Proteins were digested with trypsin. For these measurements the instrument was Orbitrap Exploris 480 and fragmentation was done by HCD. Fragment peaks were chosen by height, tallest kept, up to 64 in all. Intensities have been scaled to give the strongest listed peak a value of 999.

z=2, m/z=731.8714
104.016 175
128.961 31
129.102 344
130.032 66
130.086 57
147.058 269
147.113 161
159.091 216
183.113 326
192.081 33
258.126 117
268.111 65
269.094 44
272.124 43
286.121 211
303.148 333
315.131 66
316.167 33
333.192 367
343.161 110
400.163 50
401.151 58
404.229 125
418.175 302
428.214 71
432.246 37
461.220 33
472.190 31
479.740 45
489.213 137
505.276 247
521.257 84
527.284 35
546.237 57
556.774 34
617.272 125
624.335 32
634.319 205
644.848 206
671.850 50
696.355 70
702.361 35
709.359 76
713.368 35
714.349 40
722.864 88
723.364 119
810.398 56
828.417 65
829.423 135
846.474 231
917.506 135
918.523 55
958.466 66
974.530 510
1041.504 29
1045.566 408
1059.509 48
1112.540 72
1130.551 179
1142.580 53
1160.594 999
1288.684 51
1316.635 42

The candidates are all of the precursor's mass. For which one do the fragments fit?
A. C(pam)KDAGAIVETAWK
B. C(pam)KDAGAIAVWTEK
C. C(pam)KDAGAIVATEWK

A (C(pam)KDAGAIVETAWK). How many b and y ions match? 23 for A, 14 for B and 18 for C.

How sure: strong
Annotated peaks: y11 (1160.594); y9 (974.530); y10 (1045.566); y2 (333.192); y1-H2O (129.102); b2 (303.148); b3 (418.175); a1 (147.058); y4 (505.276); y7 (846.474); imm(W) (159.091); b2-NH3 (286.121); y12 2+ (644.848); y5 (634.319); b11 (1130.551); y1 (147.113); b4 (489.213); b8 (829.423); y8 (917.506); y3 (404.229); b6 (617.272); precursor-NH3 2+ (723.364); precursor-H2O 2+ (722.864); b10-H2O 2+ (521.257); b11-H2O (1112.540); b9 (958.466); int DAGA (315.131); b3-NH3 (401.151); b5 (546.237); y1-NH3 (130.086); y11-H2O (1142.580); y12 (1288.684); b3-H2O (400.163); b10 (1059.509); b9 2+ (479.740); b12 (1316.635); b11-H2O 2+ (556.774); y2-NH3 (316.167); a4 (461.220); b4-NH3 (472.190); b10-H2O (1041.504)